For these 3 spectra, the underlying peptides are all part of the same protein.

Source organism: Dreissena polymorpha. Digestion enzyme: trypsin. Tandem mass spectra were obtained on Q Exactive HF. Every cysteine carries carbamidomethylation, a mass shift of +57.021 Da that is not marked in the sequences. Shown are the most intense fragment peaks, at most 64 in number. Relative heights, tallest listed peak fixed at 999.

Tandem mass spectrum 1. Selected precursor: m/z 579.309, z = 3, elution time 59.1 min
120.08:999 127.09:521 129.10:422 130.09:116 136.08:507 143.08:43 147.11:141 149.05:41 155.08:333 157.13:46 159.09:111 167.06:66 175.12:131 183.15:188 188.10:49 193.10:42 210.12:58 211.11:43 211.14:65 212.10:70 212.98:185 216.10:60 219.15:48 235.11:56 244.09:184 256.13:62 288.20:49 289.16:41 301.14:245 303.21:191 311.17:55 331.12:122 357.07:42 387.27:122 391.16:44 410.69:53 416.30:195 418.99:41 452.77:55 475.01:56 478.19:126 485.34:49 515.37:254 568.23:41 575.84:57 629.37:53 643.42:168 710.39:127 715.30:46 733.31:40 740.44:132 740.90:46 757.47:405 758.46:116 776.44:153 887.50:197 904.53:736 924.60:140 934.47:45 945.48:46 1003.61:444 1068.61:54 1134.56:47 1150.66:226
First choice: GPTSDQFVFNQVIRK (very strong, 99%)
Fragment assignments: 120.08 Imm-F, 127.09 a2, 129.10 y1-H2O, 130.09 y1-NH3, 147.11 y1, 155.08 b2, 216.10 int DQ-CO, 244.09 int DQ, 256.13 b3, 303.21 y2, 331.12 int SDQ, 391.16 int DQF, 416.30 y3, 452.77 y7++, 478.19 int SDQF, 515.37 y4, 568.23 b6-H2O, 575.84 y9++, 643.42 y5, 715.30 b7-H2O, 733.31 b7, 740.44 y6-NH3, 740.90 y12++, 757.47 y6, 887.50 y7-NH3, 904.53 y7, 1003.61 y8, 1150.66 y9

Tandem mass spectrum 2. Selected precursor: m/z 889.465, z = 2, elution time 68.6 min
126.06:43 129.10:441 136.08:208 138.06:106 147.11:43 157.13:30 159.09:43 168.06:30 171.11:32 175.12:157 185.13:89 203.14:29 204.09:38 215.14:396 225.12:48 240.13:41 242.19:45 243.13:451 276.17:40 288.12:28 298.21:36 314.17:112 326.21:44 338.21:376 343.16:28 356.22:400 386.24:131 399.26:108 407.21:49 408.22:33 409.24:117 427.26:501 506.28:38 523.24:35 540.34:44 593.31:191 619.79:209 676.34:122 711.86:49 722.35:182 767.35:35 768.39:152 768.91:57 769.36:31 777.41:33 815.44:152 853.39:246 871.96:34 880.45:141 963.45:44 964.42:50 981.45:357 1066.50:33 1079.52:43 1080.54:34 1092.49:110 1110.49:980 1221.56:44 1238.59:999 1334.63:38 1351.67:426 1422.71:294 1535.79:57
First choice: EILAIKEQMESVMTR (very strong, 99%)
Fragment assignments: 157.13 int LA-CO, 175.12 y1, 185.13 int LA, 215.14 a2, 225.12 b2-H2O, 242.19 int IK, 243.13 b2, 276.17 y2, 298.21 int ILA, 338.21 b3-H2O, 356.22 b3, 399.26 a4, 407.21 y3, 409.24 b4-H2O, 427.26 b4, 506.28 y4, 540.34 b5, 593.31 y5, 619.79 y10++, 676.34 y11++, 711.86 y12++, 722.35 y6, 853.39 y7, 880.45 parent-H2O++, 964.42 y8-NH3, 981.45 y8, 1092.49 y9-H2O, 1110.49 y9, 1221.56 y10-NH3, 1238.59 y10, 1351.67 y11, 1422.71 y12, 1535.79 y13

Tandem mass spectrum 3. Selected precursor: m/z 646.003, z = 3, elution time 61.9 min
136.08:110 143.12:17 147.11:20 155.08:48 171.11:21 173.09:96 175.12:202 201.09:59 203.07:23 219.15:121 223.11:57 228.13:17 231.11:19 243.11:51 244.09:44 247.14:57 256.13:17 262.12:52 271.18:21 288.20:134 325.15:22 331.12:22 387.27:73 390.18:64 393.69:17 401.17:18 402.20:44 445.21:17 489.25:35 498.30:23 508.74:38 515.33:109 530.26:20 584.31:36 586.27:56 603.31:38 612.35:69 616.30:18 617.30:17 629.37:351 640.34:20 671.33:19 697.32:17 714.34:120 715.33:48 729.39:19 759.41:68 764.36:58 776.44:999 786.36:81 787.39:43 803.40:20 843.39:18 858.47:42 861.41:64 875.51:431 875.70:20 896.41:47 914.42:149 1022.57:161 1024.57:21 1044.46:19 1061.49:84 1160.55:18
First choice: AEKGPTSDQFVFNQVIR (very strong, 99%)
Fragment assignments: 155.08 int GP, 173.09 a2, 175.12 y1, 201.09 b2, 203.07 int SD, 219.15 int FV-CO, 228.13 int QV, 243.11 int NQ, 244.09 int DQ, 247.14 int FV, 256.13 int GPT, 262.12 int FN, 271.18 y2-NH3, 288.20 y2, 331.12 int SDQ, 387.27 y3, 390.18 int FNQ, 393.69 b8++, 401.17 int PTSD, 489.25 int VFNQ, 498.30 y4-NH3, 515.33 y4, 584.31 b6, 612.35 y5-NH3, 629.37 y5, 671.33 b7, 759.41 y6-NH3, 776.44 y6, 786.36 b8, 858.47 y7-NH3, 875.51 y7, 896.41 b9-H2O, 914.42 b9, 1022.57 y8, 1044.46 b10-NH3, 1061.49 b10, 1160.55 b11

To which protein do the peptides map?
C-type lectin domain-containing protein (DPMN_100969, A0A9D4R7X0).

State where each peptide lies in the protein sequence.
AEKGPTSDQFVFNQVIR (80-96), GPTSDQFVFNQVIRK (83-97), EILAIKEQMESVMTR (158-172).

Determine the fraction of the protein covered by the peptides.
6% (33 of 525 residues).